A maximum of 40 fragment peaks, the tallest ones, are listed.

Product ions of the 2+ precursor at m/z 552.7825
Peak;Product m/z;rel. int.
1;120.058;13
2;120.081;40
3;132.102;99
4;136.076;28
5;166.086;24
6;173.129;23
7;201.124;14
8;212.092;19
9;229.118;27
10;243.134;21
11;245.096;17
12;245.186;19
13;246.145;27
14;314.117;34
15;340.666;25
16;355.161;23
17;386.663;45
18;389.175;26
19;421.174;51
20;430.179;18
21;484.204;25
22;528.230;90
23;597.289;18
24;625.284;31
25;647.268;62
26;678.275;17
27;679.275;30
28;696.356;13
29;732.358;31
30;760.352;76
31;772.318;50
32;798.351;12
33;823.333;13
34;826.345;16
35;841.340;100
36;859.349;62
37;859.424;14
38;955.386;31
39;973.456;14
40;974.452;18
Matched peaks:
132.10: y1
760.35: b6
647.27: b5
732.36: a6
136.08: immonium Y
229.12: y2-NH3
246.15: y2
484.20: internal PEQE
355.16: internal PEQ
597.29: internal PEQEI
859.42: b7
973.46: b8
696.36: internal PEQEIV
Shortlist:
#1 YPEQEIVNL - confident
Modifications: none
Chemical formula: C50H77N11O17
Theoretical neutral mass: 1103.5499 Da
Precursor error: +0.5 ppm
Bond coverage: 4 of 8
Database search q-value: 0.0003
Protein's organism: Homo sapiens
Order not fixed by the main ion series: Y1-E5

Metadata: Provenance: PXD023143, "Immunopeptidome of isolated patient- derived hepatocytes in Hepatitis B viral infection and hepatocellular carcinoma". The sample is from Homo sapiens. Sample conditions: extract: HLA-I bound peptides (immunoprecipitation). Digestion enzyme: none used. Instrument: Orbitrap Fusion Lumos; fragmentation: HCD.